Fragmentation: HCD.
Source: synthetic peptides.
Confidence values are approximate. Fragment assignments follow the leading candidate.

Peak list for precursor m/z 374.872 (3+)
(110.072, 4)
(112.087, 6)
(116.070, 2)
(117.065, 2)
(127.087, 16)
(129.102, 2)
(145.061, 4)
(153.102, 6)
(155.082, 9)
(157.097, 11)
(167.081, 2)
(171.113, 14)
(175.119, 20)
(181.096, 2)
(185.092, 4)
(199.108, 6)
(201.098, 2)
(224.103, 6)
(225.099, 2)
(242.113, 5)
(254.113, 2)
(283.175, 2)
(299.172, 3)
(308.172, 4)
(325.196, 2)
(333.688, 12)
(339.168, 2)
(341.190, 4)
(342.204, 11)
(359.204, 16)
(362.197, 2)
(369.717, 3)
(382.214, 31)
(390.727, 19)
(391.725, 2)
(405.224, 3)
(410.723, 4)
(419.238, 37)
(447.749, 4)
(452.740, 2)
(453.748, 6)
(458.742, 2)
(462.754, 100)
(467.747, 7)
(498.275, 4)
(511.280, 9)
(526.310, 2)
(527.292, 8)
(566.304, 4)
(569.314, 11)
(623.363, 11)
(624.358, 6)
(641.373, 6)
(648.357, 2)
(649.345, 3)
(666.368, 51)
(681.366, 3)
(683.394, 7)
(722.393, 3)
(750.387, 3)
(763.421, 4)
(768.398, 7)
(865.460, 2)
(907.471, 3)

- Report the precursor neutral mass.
  Take the m/z, subtract 1.00728, multiply what remains by 3, and you get 1121.594 Da.

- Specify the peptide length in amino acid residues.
  A total of 11 residues.

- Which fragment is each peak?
  112.087 [imm R-NH3], 117.065 [int SG-CO], 127.087 [int GP-CO], 145.061 [int SG], 155.082 [int GP], 157.097 [int PS-CO], 167.081 [int PS-H2O], 171.113 [a2], 175.119 [y1], 181.096 [b2-H2O], 185.092 [int PS], 199.108 [b2], 224.103 [int PSG-H2O], 242.113 [int PSG], 325.196 [int PAR], 333.688 [y6-NH3 2+], 339.168 [int PSGP], 341.190 [y3-H2O], 342.204 [y6 2+], 359.204 [y3], 382.214 [y7-NH3 2+], 390.727 [y7 2+], 410.723 [y8-NH3 2+], 419.238 [y8 2+], 453.748 [y9-H2O 2+], 462.754 [y9 2+], 498.275 [y4-NH3], 511.280 [y10 2+], 569.314 [y5-NH3], 666.368 [y6-NH3], 683.394 [y6], 763.421 [y7-NH3], 907.471 [y9-NH3]

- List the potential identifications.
  TPSGPPARPSR
Estimated probability: 0.99
Alternative assignments: -

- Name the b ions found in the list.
  b2.